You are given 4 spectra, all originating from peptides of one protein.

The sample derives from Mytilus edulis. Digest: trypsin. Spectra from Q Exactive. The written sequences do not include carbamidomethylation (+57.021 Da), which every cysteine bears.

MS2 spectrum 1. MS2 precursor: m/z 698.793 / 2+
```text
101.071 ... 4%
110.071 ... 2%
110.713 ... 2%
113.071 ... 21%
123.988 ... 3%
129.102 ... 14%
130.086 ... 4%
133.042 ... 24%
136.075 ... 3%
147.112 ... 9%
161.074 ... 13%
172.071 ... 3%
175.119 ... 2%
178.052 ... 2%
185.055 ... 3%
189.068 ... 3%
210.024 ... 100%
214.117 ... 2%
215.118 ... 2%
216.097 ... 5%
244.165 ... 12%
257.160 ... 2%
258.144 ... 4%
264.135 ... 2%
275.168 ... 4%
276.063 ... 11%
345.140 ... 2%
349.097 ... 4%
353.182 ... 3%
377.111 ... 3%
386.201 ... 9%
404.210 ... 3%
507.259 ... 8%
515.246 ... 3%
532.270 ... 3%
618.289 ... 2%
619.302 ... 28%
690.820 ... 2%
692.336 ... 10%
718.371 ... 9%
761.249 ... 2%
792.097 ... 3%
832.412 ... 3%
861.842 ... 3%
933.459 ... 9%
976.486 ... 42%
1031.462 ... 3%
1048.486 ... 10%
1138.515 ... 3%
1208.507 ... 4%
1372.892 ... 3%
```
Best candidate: GMCDTNVSQEQK
Conf.: high, 99%
Alternative assignments: -
Peak identities:
m/z 101.071: imm(Q)
m/z 129.102: y1-H2O
m/z 130.086: y1-NH3
m/z 133.042: imm(C(cam))
m/z 147.112: y1
m/z 161.074: a2
m/z 189.068: b2
m/z 257.160: y2-H2O
m/z 258.144: y2-NH3
m/z 275.168: y2
m/z 345.140: int(SQE)
m/z 349.097: b3
m/z 377.111: int(CDT)
m/z 386.201: y3-H2O
m/z 404.210: y3
m/z 515.246: y4-NH3
m/z 532.270: y4
m/z 619.302: y5
m/z 718.371: y6
m/z 761.249: b7-NH3
m/z 832.412: y7
m/z 933.459: y8
m/z 1031.462: y9-NH3
m/z 1048.486: y9
m/z 1208.507: y10

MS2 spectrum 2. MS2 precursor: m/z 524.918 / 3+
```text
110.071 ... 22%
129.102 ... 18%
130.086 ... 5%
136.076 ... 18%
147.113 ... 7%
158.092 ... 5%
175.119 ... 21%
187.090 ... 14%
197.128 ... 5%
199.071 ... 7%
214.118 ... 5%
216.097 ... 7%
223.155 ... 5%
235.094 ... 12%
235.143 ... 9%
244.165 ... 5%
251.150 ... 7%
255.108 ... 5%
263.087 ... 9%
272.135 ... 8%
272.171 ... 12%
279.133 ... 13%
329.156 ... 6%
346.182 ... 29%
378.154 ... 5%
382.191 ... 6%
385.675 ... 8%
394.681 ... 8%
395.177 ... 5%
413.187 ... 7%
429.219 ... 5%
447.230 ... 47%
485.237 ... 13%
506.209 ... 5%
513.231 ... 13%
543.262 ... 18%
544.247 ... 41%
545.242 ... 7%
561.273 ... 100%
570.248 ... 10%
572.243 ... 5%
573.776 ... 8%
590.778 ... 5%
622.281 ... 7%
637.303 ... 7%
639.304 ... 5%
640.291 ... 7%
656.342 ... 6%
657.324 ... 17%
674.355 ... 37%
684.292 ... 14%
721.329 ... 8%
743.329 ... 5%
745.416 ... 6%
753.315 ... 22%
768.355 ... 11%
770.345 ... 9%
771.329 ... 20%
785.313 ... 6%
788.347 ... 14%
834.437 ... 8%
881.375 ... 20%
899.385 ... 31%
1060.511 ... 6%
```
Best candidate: MMLHGGGSQLNTGNR
Conf.: high, 99%
Alternative assignments: -
Peak identities:
m/z 110.071: imm(H)
m/z 158.092: y1-NH3
m/z 175.119: y1
m/z 216.097: int(SQ)
m/z 223.155: int(LH-CO)
m/z 235.094: a2
m/z 251.150: int(LH)
m/z 263.087: b2
m/z 272.135: y2-NH3
m/z 329.156: y3-NH3
m/z 346.182: y3
m/z 382.191: int(MLH)
m/z 429.219: y4-H2O
m/z 447.230: y4
m/z 485.237: a4
m/z 513.231: b4
m/z 543.262: y5-H2O
m/z 544.247: y5-NH3
m/z 561.273: y5
m/z 570.248: b5
m/z 590.778: y12-NH3++
m/z 656.342: y6-H2O
m/z 657.324: y6-NH3
m/z 674.355: y6
m/z 684.292: b7
m/z 743.329: a8
m/z 753.315: b8-H2O
m/z 771.329: b8
m/z 881.375: b9-H2O
m/z 899.385: b9
m/z 1060.511: y11

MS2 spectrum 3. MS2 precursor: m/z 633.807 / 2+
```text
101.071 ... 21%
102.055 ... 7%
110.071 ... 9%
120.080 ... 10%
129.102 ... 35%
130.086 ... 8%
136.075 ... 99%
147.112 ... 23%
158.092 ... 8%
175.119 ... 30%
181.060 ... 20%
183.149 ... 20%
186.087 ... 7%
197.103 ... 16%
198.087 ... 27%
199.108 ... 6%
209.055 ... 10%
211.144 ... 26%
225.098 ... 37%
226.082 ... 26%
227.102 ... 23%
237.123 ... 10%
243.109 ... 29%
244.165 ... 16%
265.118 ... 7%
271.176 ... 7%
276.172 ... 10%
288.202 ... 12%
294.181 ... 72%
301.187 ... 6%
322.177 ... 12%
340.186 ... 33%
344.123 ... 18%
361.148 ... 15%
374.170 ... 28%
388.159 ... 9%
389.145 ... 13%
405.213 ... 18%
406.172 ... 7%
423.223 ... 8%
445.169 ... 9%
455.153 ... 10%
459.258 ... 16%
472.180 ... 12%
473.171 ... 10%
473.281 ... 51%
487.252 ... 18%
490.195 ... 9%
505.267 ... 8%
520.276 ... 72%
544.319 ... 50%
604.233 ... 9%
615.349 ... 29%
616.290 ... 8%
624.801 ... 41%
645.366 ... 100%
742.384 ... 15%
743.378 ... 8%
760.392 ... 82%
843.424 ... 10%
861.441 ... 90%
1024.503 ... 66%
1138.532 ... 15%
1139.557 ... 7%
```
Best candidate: QNYTDTAGQLR
Conf.: high, 99%
Alternative assignments: -
Peak identities:
m/z 101.071: a1
m/z 136.075: imm(Y)
m/z 158.092: y1-NH3
m/z 175.119: y1
m/z 186.087: int(GQ)
m/z 225.098: b2-H2O
m/z 226.082: b2-NH3
m/z 237.123: int(YT-CO)
m/z 243.109: b2
m/z 265.118: int(YT)
m/z 271.176: y2-NH3
m/z 288.202: y2
m/z 388.159: b3-H2O
m/z 389.145: b3-NH3
m/z 406.172: b3
m/z 473.281: y4
m/z 490.195: b4-NH3
m/z 544.319: y5
m/z 604.233: b5-H2O
m/z 624.801: prec-H2O++
m/z 645.366: y6
m/z 742.384: y7-H2O
m/z 760.392: y7
m/z 843.424: y8-H2O
m/z 861.441: y8
m/z 1024.503: y9

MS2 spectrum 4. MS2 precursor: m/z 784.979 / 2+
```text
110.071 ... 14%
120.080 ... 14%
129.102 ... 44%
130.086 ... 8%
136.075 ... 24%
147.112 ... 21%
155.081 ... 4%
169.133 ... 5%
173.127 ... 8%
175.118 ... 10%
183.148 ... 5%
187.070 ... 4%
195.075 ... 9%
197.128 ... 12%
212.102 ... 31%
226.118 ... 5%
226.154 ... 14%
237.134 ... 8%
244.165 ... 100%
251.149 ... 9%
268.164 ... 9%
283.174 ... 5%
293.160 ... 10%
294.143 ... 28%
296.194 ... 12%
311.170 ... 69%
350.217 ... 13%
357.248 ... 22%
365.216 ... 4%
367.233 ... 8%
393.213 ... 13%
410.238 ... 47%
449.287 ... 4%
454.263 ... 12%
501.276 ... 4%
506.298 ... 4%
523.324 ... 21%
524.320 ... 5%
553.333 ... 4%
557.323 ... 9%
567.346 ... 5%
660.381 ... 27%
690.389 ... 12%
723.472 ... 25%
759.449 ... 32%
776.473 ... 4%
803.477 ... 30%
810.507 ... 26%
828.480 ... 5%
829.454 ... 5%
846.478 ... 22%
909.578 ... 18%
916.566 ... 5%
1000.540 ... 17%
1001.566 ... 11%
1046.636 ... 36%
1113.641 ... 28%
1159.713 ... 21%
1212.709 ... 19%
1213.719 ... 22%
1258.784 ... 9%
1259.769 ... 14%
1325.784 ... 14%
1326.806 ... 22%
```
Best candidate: NPVVIHVSPGIVLPK
Conf.: high, 99%
Alternative assignments: -
Peak identities:
m/z 110.071: imm(H)
m/z 129.102: y1-H2O
m/z 130.086: y1-NH3
m/z 147.112: y1
m/z 155.081: int(PG)
m/z 169.133: int(PV-CO)
m/z 195.075: b2-NH3
m/z 197.128: int(PV)
m/z 212.102: b2
m/z 226.154: y2-H2O
m/z 237.134: int(HV)
m/z 244.165: y2
m/z 251.149: int(IH)
m/z 268.164: int(PGI)
m/z 283.174: a3
m/z 293.160: b3-H2O
m/z 294.143: b3-NH3
m/z 296.194: int(PVV)
m/z 311.170: b3
m/z 350.217: int(VIH)
m/z 357.248: y3
m/z 367.233: int(PGIV)
m/z 393.213: b4-NH3
m/z 410.238: b4
m/z 449.287: int(VVIH)
m/z 506.298: b5-NH3
m/z 523.324: b5
m/z 557.323: b11++
m/z 660.381: b6
m/z 723.472: y7
m/z 759.449: b7
m/z 776.473: prec-NH3++
m/z 810.507: y8
m/z 829.454: b8-NH3
m/z 846.478: b8
m/z 909.578: y9
m/z 1046.636: y10
m/z 1113.641: b11
m/z 1159.713: y11
m/z 1212.709: b12
m/z 1213.719: b12 iso1
m/z 1258.784: y12
m/z 1325.784: b13

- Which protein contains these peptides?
  Carnitine O-acetyltransferase (MEDL_67264, A0A8S3VE65).

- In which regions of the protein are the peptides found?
  NPVVIHVSPGIVLPK (60-74), QNYTDTAGQLR (75-85), MMLHGGGSQLNTGNR (254-268), GMCDTNVSQEQK (428-439).

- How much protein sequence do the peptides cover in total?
  53 out of 573 residues (9%).